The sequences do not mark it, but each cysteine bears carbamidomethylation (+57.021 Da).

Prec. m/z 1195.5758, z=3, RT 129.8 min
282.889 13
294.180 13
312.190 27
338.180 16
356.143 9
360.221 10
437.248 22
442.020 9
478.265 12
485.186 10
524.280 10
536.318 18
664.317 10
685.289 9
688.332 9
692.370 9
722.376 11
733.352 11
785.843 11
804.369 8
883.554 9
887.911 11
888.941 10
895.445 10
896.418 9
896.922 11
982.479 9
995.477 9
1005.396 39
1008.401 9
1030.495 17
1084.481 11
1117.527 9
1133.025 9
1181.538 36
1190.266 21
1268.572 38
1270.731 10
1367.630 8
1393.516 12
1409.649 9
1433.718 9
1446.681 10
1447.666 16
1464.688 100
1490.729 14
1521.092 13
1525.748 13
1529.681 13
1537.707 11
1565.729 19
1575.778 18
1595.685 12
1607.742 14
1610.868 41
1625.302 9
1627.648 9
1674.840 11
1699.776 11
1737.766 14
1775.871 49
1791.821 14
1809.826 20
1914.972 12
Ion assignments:
896.418,y8
1084.481,y10
1181.538,y11
1268.572,y12
1367.630,y13
1464.688,y14
1565.729,y15
1775.871,y17
524.280,b5
1030.495,b9
1117.527,b10
1607.742,b15
804.369,b15++
1809.826,b17
1446.681,y14-H2O
1447.666,y14-NH3
1791.821,b17-H2O
294.180,internal-TPL-H2O
312.190,internal-TPL
Putative IDs:
- VVSTHPDFFSFGSQATTPLTPVSPTSAENNSAYK | 90%
PTMs: none | Chemical formula: C160H238N40O54 | Bonds covered: 12 of 33 | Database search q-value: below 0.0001 | Protein match: Trafficking protein particle complex subunit 8 (TRAPPC8, A0A671Y476) | Residues: 922-955 | Organism: Sparus aurata | Residues whose order the peaks leave open: V1-H5, P6-F9, F11-A15, P18-L19, T25-S26, A27-K34

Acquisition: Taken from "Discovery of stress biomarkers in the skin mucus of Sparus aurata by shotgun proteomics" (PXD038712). Sample from Sparus aurata. Conditions of this sample: material: skin mucus; treatment: hypoxia. Proteins were subjected to digestion with trypsin. Which instrument? Q Exactive.